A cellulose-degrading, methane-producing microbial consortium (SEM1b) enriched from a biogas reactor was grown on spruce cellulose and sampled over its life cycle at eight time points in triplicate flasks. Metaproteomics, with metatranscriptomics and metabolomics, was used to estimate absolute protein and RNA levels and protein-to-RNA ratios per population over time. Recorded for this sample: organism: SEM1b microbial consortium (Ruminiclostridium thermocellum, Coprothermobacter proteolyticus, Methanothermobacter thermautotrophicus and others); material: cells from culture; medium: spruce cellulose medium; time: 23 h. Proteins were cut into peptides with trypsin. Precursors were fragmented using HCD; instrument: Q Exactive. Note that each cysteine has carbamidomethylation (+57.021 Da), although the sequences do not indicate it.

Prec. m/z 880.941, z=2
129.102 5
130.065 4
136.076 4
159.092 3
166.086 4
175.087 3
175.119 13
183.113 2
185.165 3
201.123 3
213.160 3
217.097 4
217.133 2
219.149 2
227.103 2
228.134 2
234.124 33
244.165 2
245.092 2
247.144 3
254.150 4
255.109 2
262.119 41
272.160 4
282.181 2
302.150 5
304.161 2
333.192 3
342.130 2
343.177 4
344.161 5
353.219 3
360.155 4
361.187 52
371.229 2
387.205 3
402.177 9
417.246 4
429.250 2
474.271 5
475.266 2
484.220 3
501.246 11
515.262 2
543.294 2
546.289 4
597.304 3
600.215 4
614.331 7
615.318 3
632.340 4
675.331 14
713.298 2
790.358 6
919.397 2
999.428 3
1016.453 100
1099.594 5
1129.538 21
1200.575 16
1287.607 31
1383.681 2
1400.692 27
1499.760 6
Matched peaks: 175.12 y1, 304.16 y2, 417.25 y3, 546.29 y4, 675.33 y5, 790.36 y6, 919.40 y7, 1016.45 y8, 1129.54 y9, 1200.58 y10, 1287.61 y11, 1400.69 y12, 1499.76 y13, 262.12 b2, 361.19 b3, 474.27 b4, 632.34 b6, 999.43 y8-NH3, 245.09 b2-NH3, 343.18 b3-H2O, 344.16 b3-NH3, 543.29 b5-H2O, 614.33 b6-H2O, 615.32 b6-NH3, 234.12 a2, 333.19 a3, 183.11 LS-H2O internal, 185.17 VL-CO internal, 201.12 LS internal, 213.16 VL internal, 219.15 FV-CO internal, 227.10 PE internal, 247.14 FV internal, 254.15 LSA-H2O internal, 272.16 LSA internal, 282.18 AIP internal, 342.13 PED internal, 371.23 VLSA internal, 600.22 PEDEE internal, 713.30 PEDEEI internal
Sequence: NFVLSAIPEDEEIER
How sure: confident, 99%
PTMs: none
Elemental formula: C77H121N19O28
Calculated mass: 1759.8628 Da
Share of listed intensity explained: 83%
Neutral mass: 1759.867 Da
Stretches of unproven order: N1-F2